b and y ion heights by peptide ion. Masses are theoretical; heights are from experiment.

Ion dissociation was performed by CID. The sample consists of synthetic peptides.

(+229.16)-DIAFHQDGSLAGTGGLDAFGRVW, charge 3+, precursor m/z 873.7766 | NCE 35
[
    692.857 | 100 [b11^2]
    1235.617 | 70 [y12]
    942.968 | 46 [b17^2]
    800.402 | 40 [b14^2]
    657.338 | 39 [b10^2]
    735.394 | 39 [y6]
    600.796 | 34 [b9^2]
    1077.548 | 34 [y10]
    1306.654 | 33 [y13]
    528.769 | 30 [b7^2]
    721.367 | 28 [b12^2]
    850.421 | 28 [y7]
    978.487 | 28 [b18^2]
    1052.021 | 28 [b19^2]
    771.891 | 27 [b13^2]
    828.913 | 27 [b15^2]
    813.446 | 25 [b5]
    529.318 | 24 [b3]
    557.280 | 24 [b8^2]
    676.387 | 24 [b4]
    1020.526 | 19 [y9]
    471.256 | 18 [b6^2]
    517.288 | 15 [y4]
    664.357 | 15 [y5]
    1158.582 | 13 [b21^2]
    1178.595 | 13 [y11]
    963.505 | 12 [y8]
    1080.532 | 10 [b20^2]
    345.197 | 9 [b1]
    407.226 | 7 [b5^2]
    1056.531 | 7 [b7]
    1208.116 | 7 [b22^2]
    1419.738 | 7 [y14]
    1563.791 | 7 [y16]
    885.455 | 6 [b16^2]
    903.942 | 6 [y18^2]
    941.504 | 6 [b6]
    458.281 | 4 [b2]
    753.889 | 4 [y15^2]
    839.913 | 4 [y17^2]
    972.472 | 4 [y19^2]
    510.767 | 3 [y9^2]
    782.399 | 3 [y16^2]
    1113.553 | 3 [b8]
    1200.585 | 3 [b9]
    1313.669 | 3 [b10]
    1384.706 | 3 [b11]
    1678.818 | 3 [y17]
    460.267 | 1 [y3]
    653.831 | 1 [y13^2]
    1138.066 | 1 [y22^2]
    1506.770 | 1 [y15]
]

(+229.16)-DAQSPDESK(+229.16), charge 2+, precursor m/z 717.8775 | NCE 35
[
    592.350 | 100 [y3]
    843.405 | 90 [b6]
    804.430 | 71 [y5]
    631.325 | 56 [b4]
    544.293 | 52 [b3]
    891.462 | 47 [y6]
    463.308 | 43 [y2]
    345.197 | 32 [b1]
    1090.558 | 32 [y8]
    972.447 | 29 [b7]
    416.234 | 22 [b2]
    376.276 | 16 [y1]
    1019.521 | 9 [y7]
    1059.479 | 6 [b8]
    707.377 | 5 [y4]
    446.235 | 2 [y6^2]
    545.783 | 2 [y8^2]
    728.378 | 2 [b5]
]

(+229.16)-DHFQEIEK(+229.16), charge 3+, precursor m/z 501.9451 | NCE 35
[
    443.716 | 100 [b5^2]
    379.195 | 39 [b4^2]
    376.276 | 21 [y1]
    618.402 | 17 [y3]
    564.780 | 16 [b7^2]
    482.256 | 15 [b2]
    747.445 | 15 [y4]
    629.324 | 13 [b3]
    315.166 | 3 [b3^2]
    438.255 | 3 [y5^2]
    309.705 | 2 [y3^2]
    757.383 | 2 [b4]
    886.426 | 2 [b5]
    345.197 | 1 [b1]
    511.790 | 1 [y6^2]
]

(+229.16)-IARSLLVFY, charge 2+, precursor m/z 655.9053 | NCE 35
[
    565.368 | 100 [b8^2]
    491.834 | 67 [b7^2]
    982.661 | 41 [b7]
    442.300 | 28 [b6^2]
    329.150 | 21 [y2]
    883.593 | 18 [b6]
    428.218 | 13 [y3]
    968.556 | 10 [y8]
    385.758 | 7 [b5^2]
    1129.729 | 6 [b8]
    770.509 | 4 [b5]
    343.254 | 3 [b1]
    570.393 | 3 [b3]
    414.291 | 2 [b2]
    897.519 | 2 [y7]
]

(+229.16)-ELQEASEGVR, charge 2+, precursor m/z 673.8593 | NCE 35
[
    331.209 | 100 [y3]
    618.321 | 88 [y6]
    1016.510 | 79 [b7]
    729.398 | 78 [b4]
    988.506 | 73 [y9]
    600.355 | 60 [b3]
    359.213 | 45 [b1]
    800.435 | 45 [b5]
    887.467 | 42 [b6]
    1073.531 | 37 [b8]
    875.422 | 36 [y8]
    472.297 | 34 [b2]
    747.363 | 34 [y7]
    1172.600 | 34 [b9]
    547.283 | 21 [y5]
    494.757 | 13 [y9^2]
    460.251 | 9 [y4]
    274.187 | 4 [y2]
    438.215 | 3 [y8^2]
    374.185 | 1 [y7^2]
]

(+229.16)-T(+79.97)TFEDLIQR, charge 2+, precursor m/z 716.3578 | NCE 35
[
    529.346 | 100 [y4]
    903.370 | 54 [b5]
    1021.531 | 46 [y8]
    644.373 | 26 [y5]
    411.184 | 20 [b1]
    788.343 | 19 [b4]
    659.300 | 18 [b3]
    920.484 | 16 [y7]
    773.415 | 11 [y6]
    1129.538 | 10 [b7]
    1016.454 | 8 [b6]
    512.232 | 7 [b2]
    303.178 | 5 [y2]
    416.262 | 5 [y3]
    1257.597 | 5 [b8]
    511.269 | 3 [y8^2]
]

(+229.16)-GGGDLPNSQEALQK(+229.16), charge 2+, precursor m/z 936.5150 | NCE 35
[
    516.262 | 100 [b4]
    1356.768 | 51 [y10]
    1243.684 | 46 [y9]
    629.346 | 28 [b5]
    688.456 | 18 [y4]
    927.473 | 16 [b8]
    516.798 | 13 [y7^2]
    1184.574 | 13 [b10]
    504.334 | 12 [y2]
    376.276 | 10 [y1]
    617.418 | 10 [y3]
    817.498 | 9 [y5]
    1255.612 | 9 [b11]
    1368.696 | 9 [b12]
    1496.754 | 9 [b13]
    1032.589 | 8 [y7]
    840.441 | 6 [b7]
    1055.532 | 6 [b9]
    1146.632 | 5 [y8]
    401.235 | 4 [b3]
    344.213 | 2 [b2]
    622.346 | 2 [y9^2]
    945.557 | 2 [y6]
    287.192 | 1 [b1]
    726.398 | 1 [b6]
    1471.795 | 1 [y11]
    1585.838 | 1 [y13]
]

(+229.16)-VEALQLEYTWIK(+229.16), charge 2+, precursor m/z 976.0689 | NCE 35
[
    770.461 | 100 [b5]
    376.276 | 92 [y1]
    939.550 | 81 [y5]
    1012.588 | 72 [b7]
    458.281 | 69 [b2]
    642.402 | 66 [b4]
    883.545 | 66 [b6]
    529.318 | 64 [b3]
    675.439 | 54 [y3]
    776.487 | 52 [y4]
    1068.593 | 48 [y6]
    489.360 | 45 [y2]
    1181.677 | 42 [y7]
    1175.651 | 33 [b8]
    1309.735 | 26 [y8]
    329.239 | 22 [b1]
    1276.699 | 22 [b9]
    711.913 | 19 [y9^2]
    1422.819 | 13 [y9]
    1493.857 | 11 [y10]
    1575.862 | 8 [b11]
    1622.899 | 7 [y11]
    811.953 | 6 [y11^2]
    747.432 | 5 [y10^2]
    534.800 | 3 [y6^2]
    1462.778 | 3 [b10]
    591.342 | 2 [y7^2]
]

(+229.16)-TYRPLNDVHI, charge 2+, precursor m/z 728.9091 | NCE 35
[
    663.362 | 100 [b9^2]
    545.298 | 37 [b7^2]
    650.382 | 16 [b3]
    1089.589 | 16 [b7]
    1188.657 | 12 [b8]
    368.229 | 5 [y3]
    594.832 | 5 [b8^2]
    269.161 | 4 [y2]
    807.436 | 3 [y7]
    487.785 | 2 [b6^2]
    597.299 | 1 [y5]
    974.562 | 1 [b6]
    1126.600 | 1 [y9]
]

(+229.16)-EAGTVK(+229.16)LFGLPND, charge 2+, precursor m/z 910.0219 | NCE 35
[
    737.955 | 100 [b10^2]
    681.413 | 53 [b9^2]
    652.903 | 21 [b8^2]
    843.503 | 20 [b12^2]
    1474.903 | 13 [b10]
    579.368 | 10 [b7^2]
    345.140 | 9 [y3]
    522.826 | 7 [b6^2]
    1044.645 | 5 [b6]
    1157.729 | 5 [b7]
    1132.656 | 4 [y8]
    1304.798 | 4 [b8]
    1361.819 | 4 [b9]
    359.213 | 3 [b1]
    588.319 | 3 [b4]
    687.387 | 3 [b5]
    786.482 | 3 [b11^2]
    1231.725 | 3 [y9]
    430.250 | 2 [b2]
    662.314 | 2 [y6]
    775.398 | 2 [y7]
    1389.794 | 2 [y11]
    1460.831 | 2 [y12]
    458.225 | 1 [y4]
    487.271 | 1 [b3]
]

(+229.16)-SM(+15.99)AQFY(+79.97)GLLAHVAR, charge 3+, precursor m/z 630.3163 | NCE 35
[
    553.320 | 100 [y5]
    666.405 | 65 [y6]
    482.283 | 58 [y4]
    663.333 | 54 [b4]
    613.808 | 48 [y10^2]
    836.510 | 42 [y8]
    1110.453 | 41 [b7]
    810.402 | 28 [b5]
    772.862 | 26 [b11^2]
    822.396 | 23 [b12^2]
    857.915 | 22 [b13^2]
    345.224 | 20 [y3]
    1223.537 | 19 [b8]
    540.273 | 17 [y9^2]
    535.275 | 16 [b3]
    333.706 | 15 [y6^2]
    1079.540 | 15 [y9]
    464.238 | 14 [b2]
    418.759 | 13 [y8^2]
    277.164 | 12 [y5^2]
    241.645 | 11 [y4^2]
    246.156 | 9 [y2]
    317.202 | 9 [b1]
    779.489 | 9 [y7]
    390.248 | 6 [y7^2]
    1407.658 | 6 [b10]
    713.356 | 5 [y12^2]
    1053.431 | 5 [b6]
    1336.621 | 5 [b9]
    1226.608 | 4 [y10]
    677.837 | 3 [y11^2]
    786.873 | 2 [y13^2]
]

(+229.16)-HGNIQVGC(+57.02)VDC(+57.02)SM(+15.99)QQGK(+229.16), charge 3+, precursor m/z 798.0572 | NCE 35
[
    980.437 | 100 [b15^2]
    779.436 | 83 [b5]
    433.297 | 75 [y2]
    916.408 | 63 [b14^2]
    878.505 | 59 [b6]
    757.834 | 49 [y11^2]
    561.356 | 46 [y3]
    655.330 | 46 [b10^2]
    735.345 | 41 [b11^2]
    689.414 | 31 [y4]
    1198.539 | 29 [y8]
    852.379 | 27 [b13^2]
    923.482 | 27 [y6]
    651.378 | 24 [b4]
    390.222 | 20 [b5^2]
    935.526 | 20 [b7]
    538.294 | 19 [b3]
    1083.512 | 19 [y7]
    376.276 | 17 [y1]
    836.450 | 17 [y5]
    778.861 | 15 [b12^2]
    439.756 | 14 [b6^2]
    548.282 | 14 [b8^2]
    597.816 | 14 [b9^2]
    1194.625 | 14 [b9]
    1309.652 | 14 [b10]
    468.267 | 10 [b7^2]
    542.260 | 10 [y7^2]
    649.308 | 10 [y9^2]
    1008.948 | 10 [b16^2]
    1095.557 | 10 [b8]
    871.397 | 8 [y13^2]
    1469.683 | 8 [b11]
    367.229 | 7 [b1]
    729.323 | 7 [y10^2]
    599.773 | 5 [y8^2]
    1013.471 | 5 [y16^2]
    1297.608 | 5 [y9]
    418.729 | 3 [y5^2]
    424.251 | 3 [b2]
    462.245 | 3 [y6^2]
    984.961 | 3 [y15^2]
    1514.660 | 3 [y11]
    269.650 | 2 [b3^2]
    807.368 | 2 [y12^2]
    1556.715 | 2 [b12]
]

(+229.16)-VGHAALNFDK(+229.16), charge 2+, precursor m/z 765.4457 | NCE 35
[
    376.276 | 100 [y1]
    1154.616 | 93 [b9]
    936.535 | 46 [y6]
    1007.572 | 41 [y7]
    594.356 | 37 [b4]
    665.393 | 36 [b5]
    1201.653 | 33 [y9]
    865.498 | 32 [y5]
    523.319 | 31 [b3]
    752.414 | 25 [y4]
    638.371 | 18 [y3]
    892.520 | 16 [b7]
    778.477 | 14 [b6]
    329.239 | 13 [b1]
    491.303 | 13 [y2]
    577.811 | 12 [b9^2]
    386.260 | 11 [b2]
    1144.631 | 11 [y8]
    1039.589 | 9 [b8]
    601.330 | 6 [y9^2]
    433.253 | 5 [y5^2]
    504.290 | 3 [y7^2]
    572.819 | 3 [y8^2]
    468.771 | 1 [y6^2]
]